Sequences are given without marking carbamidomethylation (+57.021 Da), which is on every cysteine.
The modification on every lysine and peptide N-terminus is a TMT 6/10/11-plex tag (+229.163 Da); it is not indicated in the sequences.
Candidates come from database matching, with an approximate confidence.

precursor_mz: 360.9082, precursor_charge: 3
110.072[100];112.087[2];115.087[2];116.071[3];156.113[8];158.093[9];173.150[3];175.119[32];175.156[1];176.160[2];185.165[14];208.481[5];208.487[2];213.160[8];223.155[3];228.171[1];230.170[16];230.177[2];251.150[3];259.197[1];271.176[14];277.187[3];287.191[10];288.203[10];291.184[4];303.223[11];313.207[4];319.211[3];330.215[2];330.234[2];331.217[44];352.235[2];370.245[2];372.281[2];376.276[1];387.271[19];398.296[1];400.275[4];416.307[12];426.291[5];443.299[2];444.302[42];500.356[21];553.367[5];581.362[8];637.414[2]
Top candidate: TLHLVLR
Chance of being right: 0.99
Modified residues: only the fixed ones | Molecular formula: C47[13C]4H90N13[15N]O11 | Calculated monoisotopic mass: 1079.7018 Da | Precursor error: +0.9 ppm | Intensity explained: 86% | Cleavages seen: 6 of 6 | Neutral mass: 1079.703 Da | Order not shown by the fragments: none
Peak identities: y1 (175.119), y2 (288.203), y3 (387.271), y4 (500.356), y5 (637.414), y5^2+ (319.211), b1 (331.217), b2 (444.302), b3 (581.362), b3^2+ (291.184), y1-NH3 (158.093), y2-NH3 (271.176), y3-NH3 (370.245), b2-H2O (426.291), a1 (303.223), a2 (416.307), a3 (553.367), int(LV-CO) (185.165), int(LV) (213.160), int(LH-CO) (223.155), int(LH) (251.150), Imm-H (110.072), Imm-R-NH3 (112.087), cleaved tag (230.170)

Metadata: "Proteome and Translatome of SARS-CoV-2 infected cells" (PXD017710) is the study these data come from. Taxonomy: Homo sapiens. Recorded for this sample: run type: fraction series; material: cells; fraction: 8. Protein digestion was performed with trypsin. Acquired on Q Exactive HF with HCD.